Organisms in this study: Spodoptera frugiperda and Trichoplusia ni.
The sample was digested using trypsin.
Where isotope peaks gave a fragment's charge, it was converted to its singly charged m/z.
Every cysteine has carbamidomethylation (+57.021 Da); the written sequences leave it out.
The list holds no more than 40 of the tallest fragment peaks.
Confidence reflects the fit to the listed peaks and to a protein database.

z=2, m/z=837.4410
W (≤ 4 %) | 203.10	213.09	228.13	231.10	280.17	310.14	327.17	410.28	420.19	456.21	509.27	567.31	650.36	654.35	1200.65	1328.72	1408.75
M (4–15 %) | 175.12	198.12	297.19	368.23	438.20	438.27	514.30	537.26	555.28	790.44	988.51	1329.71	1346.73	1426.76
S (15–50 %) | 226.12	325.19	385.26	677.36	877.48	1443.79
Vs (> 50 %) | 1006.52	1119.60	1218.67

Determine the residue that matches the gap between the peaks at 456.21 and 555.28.
That is a gap of 99.07, so it matches valine (V) (residue mass 99.07).

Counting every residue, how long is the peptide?
Residues: 14.

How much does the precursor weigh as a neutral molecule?
It comes to 1672.867 Da, via (m/z − 1.00728) × 2.

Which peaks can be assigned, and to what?
175.12 = y1, 198.12 = internal PQ-CO, 203.10 = a2, 213.09 = b2-H2O, 226.12 = internal PQ, 228.13 = internal QV, 231.10 = b2, 310.14 = b3-H2O, 325.19 = internal PQV, 327.17 = internal TPQ, 368.23 = y3-NH3, 385.26 = y3, 438.20 = b4-H2O, 438.27 = internal PQVI, 456.21 = b4, 514.30 = y4, 537.26 = b5-H2O, 555.28 = b5, 567.31 = internal PQVIE, 650.36 = b6-H2O, 677.36 = y5, 790.44 = y6, 877.48 = y7, 988.51 = y8-H2O, 1006.52 = y8, 1119.60 = y9, 1218.67 = y10, 1328.72 = y11-H2O, 1329.71 = y11-NH3, 1346.73 = y11, 1426.76 = y12-NH3, 1443.79 = y12

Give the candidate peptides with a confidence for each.
1. ETPQVIESIYEPLR	99%

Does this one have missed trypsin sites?
There are none.

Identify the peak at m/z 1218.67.
m/z 1218.67 is labelled y10, which refers to the last 10 residues (VIESIYEPLR), charge 1+.